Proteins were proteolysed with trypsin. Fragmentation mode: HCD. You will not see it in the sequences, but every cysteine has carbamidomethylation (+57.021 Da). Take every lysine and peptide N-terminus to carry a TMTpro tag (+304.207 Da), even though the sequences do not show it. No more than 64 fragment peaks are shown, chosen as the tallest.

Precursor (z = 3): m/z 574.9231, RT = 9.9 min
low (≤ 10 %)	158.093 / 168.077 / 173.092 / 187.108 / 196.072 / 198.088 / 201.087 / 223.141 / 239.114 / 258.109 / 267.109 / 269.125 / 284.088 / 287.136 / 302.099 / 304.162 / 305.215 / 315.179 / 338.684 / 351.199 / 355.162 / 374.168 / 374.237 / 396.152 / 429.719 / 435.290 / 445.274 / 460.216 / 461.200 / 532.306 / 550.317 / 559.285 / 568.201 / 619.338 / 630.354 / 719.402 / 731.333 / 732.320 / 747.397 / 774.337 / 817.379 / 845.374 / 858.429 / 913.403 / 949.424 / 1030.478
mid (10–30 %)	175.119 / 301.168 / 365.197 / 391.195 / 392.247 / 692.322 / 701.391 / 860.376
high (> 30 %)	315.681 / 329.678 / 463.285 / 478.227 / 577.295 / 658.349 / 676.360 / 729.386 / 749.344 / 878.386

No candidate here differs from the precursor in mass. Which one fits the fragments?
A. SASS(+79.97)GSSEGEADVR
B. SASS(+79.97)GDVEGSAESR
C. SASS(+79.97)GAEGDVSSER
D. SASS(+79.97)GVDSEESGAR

Choice C, SASS(+79.97)GAEGDVSSER. The b and y ions that match come to 6 for A, 7 for B, 14 for C and 6 for D.

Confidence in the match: highly likely
Runners-up: SAS(+79.97)SGAEGDVSSER - less likely
Peak labels (best match): 175.12 -> y1 +R; 304.16 -> y2 +E; 391.20 -> y3 +S; 478.23 -> y4 +S; 577.30 -> y5 +V; 692.32 -> y6 +D; 749.34 -> y7 +G; 878.39 -> y8 +E; 949.42 -> y9 +A; 392.25 -> b1 +S; 463.29 -> b2 +A; 550.32 -> b3 +S; 774.34 -> b5 +S(+79.97)G; 845.37 -> b6 +A; 158.09 -> y1-NH3; 287.14 -> y2-NH3; 374.17 -> y3-NH3; 460.22 -> y4-H2O; 461.20 -> y4-NH3; 559.29 -> y5-H2O; 731.33 -> y7-H2O; 732.32 -> y7-NH3; 860.38 -> y8-H2O; 445.27 -> b2-H2O; 532.31 -> b3-H2O; 619.34 -> b4-H3PO4; 676.36 -> b5-H3PO4; 747.40 -> b6-H3PO4; 435.29 -> a2; 817.38 -> a6; 173.09 -> internal-AE-CO; 187.11 -> internal-VS; 201.09 -> internal-AE; 258.11 -> internal-GAE; 284.09 -> internal-EGD-H2O; 302.10 -> internal-EGD; 305.22 -> intact tag